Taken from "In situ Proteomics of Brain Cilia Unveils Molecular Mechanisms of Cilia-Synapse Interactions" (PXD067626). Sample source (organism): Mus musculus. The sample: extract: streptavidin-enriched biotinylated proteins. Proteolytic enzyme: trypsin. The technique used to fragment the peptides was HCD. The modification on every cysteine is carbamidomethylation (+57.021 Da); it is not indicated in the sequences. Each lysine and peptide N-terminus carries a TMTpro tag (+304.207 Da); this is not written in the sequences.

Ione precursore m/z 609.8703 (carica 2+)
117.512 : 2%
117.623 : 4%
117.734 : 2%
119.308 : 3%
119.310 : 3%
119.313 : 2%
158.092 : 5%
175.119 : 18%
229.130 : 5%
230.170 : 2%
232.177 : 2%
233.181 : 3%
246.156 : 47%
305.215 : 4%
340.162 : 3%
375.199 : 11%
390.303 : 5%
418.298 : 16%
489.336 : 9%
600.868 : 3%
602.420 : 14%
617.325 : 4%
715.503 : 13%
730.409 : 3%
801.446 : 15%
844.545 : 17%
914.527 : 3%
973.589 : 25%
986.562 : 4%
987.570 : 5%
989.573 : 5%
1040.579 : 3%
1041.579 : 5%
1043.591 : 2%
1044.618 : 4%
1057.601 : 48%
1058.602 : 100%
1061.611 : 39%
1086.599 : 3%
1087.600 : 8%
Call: IALLEEAR, probability 95%
Mods: only the fixed ones
Chemical formula: C48[13C]7H96N12[15N]2O16
Precursor error: -3.6 ppm
Cleavages seen: 7 of 7
Neutral mass: 1217.726 Da
Assigned peaks: 246.16 y2+, 973.59 b6+, 175.12 y1+, 844.55 b5+, 418.30 b1+, 801.45 y7+, 602.42 b3+, 715.50 b4+, 375.20 y3+, 489.34 b2+, 158.09 y1-NH3+, 229.13 y2-NH3+, 390.30 a1+, 1044.62 b7+, 305.22 tag ion, 617.33 y5+, 730.41 y6+, 600.87 precursor-H2O++